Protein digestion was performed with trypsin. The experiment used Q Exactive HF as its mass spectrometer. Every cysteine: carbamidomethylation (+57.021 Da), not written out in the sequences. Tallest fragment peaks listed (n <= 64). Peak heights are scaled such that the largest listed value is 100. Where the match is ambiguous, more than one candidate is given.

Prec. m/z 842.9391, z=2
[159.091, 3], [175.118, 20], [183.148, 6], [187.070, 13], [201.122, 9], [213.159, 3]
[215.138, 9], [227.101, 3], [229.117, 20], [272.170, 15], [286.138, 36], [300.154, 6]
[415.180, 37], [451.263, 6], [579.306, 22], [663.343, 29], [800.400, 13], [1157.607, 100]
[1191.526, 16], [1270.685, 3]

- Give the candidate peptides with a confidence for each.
  1. DAVELPFLHPDLYR: very strong

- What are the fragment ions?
  175.118: y1, 187.070: b2, 201.122: int. VE-CO, 229.117: int. VE, 286.138: b3, 300.154: int. AVE, 415.180: b4, 451.263: y3, 579.306: y9²⁺, 663.343: y5, 800.400: y6, 1157.607: y9, 1270.685: y10

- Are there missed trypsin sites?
  There are none.

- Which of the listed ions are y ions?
  y1, y3, y5, y6, y9 and y10.

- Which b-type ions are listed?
  b2, b3 and b4.

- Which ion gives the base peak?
  m/z 1157.607 is labelled y9, which refers to the last 9 residues (PFLHPDLYR), charge 1+.